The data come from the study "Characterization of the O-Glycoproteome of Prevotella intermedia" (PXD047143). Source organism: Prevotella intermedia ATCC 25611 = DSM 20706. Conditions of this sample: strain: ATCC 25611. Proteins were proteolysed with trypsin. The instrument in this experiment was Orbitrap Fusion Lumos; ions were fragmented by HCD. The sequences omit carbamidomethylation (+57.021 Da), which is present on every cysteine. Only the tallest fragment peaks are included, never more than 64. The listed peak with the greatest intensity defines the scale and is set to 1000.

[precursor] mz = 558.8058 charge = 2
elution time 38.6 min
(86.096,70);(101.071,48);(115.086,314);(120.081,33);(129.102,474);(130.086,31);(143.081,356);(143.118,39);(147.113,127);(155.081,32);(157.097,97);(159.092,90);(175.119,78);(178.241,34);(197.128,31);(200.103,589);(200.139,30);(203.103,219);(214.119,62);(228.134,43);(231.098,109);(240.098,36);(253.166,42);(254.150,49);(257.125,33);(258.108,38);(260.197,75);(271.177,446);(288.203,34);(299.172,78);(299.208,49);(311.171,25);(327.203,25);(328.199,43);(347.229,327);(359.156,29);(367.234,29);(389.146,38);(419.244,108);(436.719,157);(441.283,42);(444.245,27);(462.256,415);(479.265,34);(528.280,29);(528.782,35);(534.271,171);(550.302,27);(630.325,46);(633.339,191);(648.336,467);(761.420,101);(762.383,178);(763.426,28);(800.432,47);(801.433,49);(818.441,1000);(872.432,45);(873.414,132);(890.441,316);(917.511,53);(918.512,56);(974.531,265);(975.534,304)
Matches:
#1 AAGVGLWN[+0.9840]SIK: 50%
#2 AAGVGIWN[+0.9840]SIK: 50%
Neutral mass: 1115.597 Da
Peak identities (first sequence): 86.096 = imm(L/I) | 115.086 = a2 | 129.102 = y1-H2O | 130.086 = y1-NH3 | 143.081 = b2 | 147.113 = y1 | 157.097 = internal-GV | 159.092 = imm(W) | 200.103 = b3 | 214.119 = internal-GVG | 228.134 = internal-AGV | 260.197 = y2 | 271.177 = a4 | 299.172 = b4 | 327.203 = internal-GVGL | 347.229 = y3 | 389.146 = internal-WN[+0.9840]S | 444.245 = y4-H2O | 462.256 = y4 | 630.325 = y5-H2O | 648.336 = y5 | 761.420 = y6 | 800.432 = y7-H2O | 818.441 = y7 | 917.511 = y8 | 918.512 = y8 isotope | 974.531 = y9 | 975.534 = y9 isotope